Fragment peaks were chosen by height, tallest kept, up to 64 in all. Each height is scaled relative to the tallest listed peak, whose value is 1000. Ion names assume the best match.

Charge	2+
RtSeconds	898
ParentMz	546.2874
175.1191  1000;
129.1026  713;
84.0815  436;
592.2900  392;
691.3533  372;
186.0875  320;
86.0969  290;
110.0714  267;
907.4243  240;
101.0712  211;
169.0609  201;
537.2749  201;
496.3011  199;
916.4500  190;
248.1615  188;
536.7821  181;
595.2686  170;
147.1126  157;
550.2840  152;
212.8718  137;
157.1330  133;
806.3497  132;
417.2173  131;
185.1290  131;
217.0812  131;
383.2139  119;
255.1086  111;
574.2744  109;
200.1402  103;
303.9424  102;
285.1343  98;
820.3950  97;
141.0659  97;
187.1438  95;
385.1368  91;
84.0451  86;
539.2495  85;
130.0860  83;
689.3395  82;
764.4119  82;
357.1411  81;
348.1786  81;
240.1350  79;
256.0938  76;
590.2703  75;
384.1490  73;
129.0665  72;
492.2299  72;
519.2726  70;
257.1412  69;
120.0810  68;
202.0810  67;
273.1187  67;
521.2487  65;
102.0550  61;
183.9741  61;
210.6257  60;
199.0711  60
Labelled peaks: y1 at 147.1126, y2 at 248.1615, y5 at 592.2900, y6 at 691.3533, b2 at 186.0875, b3 at 273.1187, y1-H2O at 129.1026, y1-NH3 at 130.0860, y5-H2O at 574.2744, b2-NH3 at 169.0609, b3-H2O at 255.1086, b3-NH3 at 256.0938, a1 at 101.0712, parent-H2O^2 at 537.2749, immonium E-H2O at 84.0451, immonium K-NH3 at 84.0815, immonium E at 102.0550
Candidate: QGSKVQESTK
Confidence: 99%
Elemental formula: C44H78N14O18
Precursor error: -1.5 ppm
Cleavages seen: 6 of 9
Taxon: Mus musculus

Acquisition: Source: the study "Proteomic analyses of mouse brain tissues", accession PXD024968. Sample organism: Mus musculus. Protein digestion was performed with trypsin. Fragmentation by HCD; spectra measured on Q Exactive HF.